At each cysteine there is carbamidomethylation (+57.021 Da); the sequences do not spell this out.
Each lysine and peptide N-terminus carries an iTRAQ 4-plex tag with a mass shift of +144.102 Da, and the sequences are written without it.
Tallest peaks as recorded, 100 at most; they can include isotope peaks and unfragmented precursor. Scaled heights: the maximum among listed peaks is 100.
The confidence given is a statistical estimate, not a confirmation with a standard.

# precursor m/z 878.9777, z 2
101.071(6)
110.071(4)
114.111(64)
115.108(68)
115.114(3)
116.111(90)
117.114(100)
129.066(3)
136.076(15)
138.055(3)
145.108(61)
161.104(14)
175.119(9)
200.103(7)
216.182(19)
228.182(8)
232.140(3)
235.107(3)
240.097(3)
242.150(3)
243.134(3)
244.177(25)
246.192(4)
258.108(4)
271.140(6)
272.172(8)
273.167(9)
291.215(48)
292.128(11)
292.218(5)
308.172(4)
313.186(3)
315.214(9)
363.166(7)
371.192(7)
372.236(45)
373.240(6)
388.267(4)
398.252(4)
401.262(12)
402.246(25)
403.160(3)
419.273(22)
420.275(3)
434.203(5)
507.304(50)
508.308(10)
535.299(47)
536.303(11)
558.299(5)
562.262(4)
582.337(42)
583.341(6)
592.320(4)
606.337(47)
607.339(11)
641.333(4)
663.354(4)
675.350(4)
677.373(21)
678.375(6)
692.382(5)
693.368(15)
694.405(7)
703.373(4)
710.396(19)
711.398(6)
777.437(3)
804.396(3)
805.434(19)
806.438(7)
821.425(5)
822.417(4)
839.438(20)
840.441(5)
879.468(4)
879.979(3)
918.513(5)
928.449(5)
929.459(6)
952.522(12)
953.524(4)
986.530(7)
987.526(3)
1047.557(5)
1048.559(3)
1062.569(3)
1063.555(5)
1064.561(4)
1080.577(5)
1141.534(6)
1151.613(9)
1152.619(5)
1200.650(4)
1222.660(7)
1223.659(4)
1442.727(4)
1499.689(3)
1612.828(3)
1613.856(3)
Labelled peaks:
m/z 291.215: y1
m/z 419.273: y2
m/z 582.337: y3
m/z 710.396: y4
m/z 839.438: y5
m/z 952.522: y6
m/z 1080.577: y7
m/z 1151.613: y8
m/z 1222.660: y9
m/z 693.368: y10++
m/z 1442.727: y11
m/z 244.177: b1
m/z 315.214: b2
m/z 372.236: b3
m/z 535.299: b4
m/z 606.337: b5
m/z 677.373: b6
m/z 805.434: b7
m/z 918.513: b8
m/z 1047.557: b9
m/z 401.262: y2-H2O
m/z 402.246: y2-NH3
m/z 692.382: y4-H2O
m/z 821.425: y5-H2O
m/z 822.417: y5-NH3
m/z 1062.569: y7-H2O
m/z 1063.555: y7-NH3
m/z 216.182: a1
m/z 507.304: a4
m/z 777.437: a7
m/z 129.066: internal AG
m/z 200.103: internal AQ
m/z 235.107: internal YA
m/z 240.097: internal EQ-H2O
m/z 242.150: internal QL
m/z 243.134: internal LE
m/z 258.108: internal EQ
m/z 271.140: internal AAQ
m/z 292.128: internal QY
m/z 313.186: internal AQL
m/z 363.166: internal AGYA
m/z 371.192: internal QLE
m/z 434.203: internal YAAQ
m/z 101.071: immonium Q
m/z 136.076: immonium Y
m/z 145.108: cleaved tag
m/z 114.111: tag reporter
m/z 115.108: tag reporter
m/z 115.114: tag reporter
m/z 116.111: tag reporter
m/z 117.114: tag reporter
m/z 292.218: y1 M+1
m/z 373.240: b3 M+1
m/z 420.275: y2 M+1
m/z 508.308: a4 M+1
m/z 536.303: b4 M+1
m/z 583.341: y3 M+1
m/z 607.339: b5 M+1
m/z 678.375: b6 M+1
m/z 711.398: y4 M+1
m/z 806.438: b7 M+1
m/z 840.441: y5 M+1
m/z 953.524: y6 M+1
m/z 1048.559: b9 M+1
m/z 1064.561: y7-NH3 M+1
m/z 1152.619: y8 M+1
m/z 1223.659: y9 M+1
Proposed sequence: VAGYAAQLEQYQK
Conf.: very strong, 99%
Other candidates: -
Formula: C74[13C]6H125N19[15N]2O23
Calculated mass: 1755.9399 Da
Precursor mass error: +0.5 ppm
Protein: Alpha-soluble NSF attachment protein (Napa, Q9DB05)
Species: Mus musculus

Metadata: The sample derives from Mus musculus. Conditions of this sample: material: sperm; itraq mix: Cmtm4 knockout and wild type. The digestion used trypsin. Spectra were acquired on Q Exactive.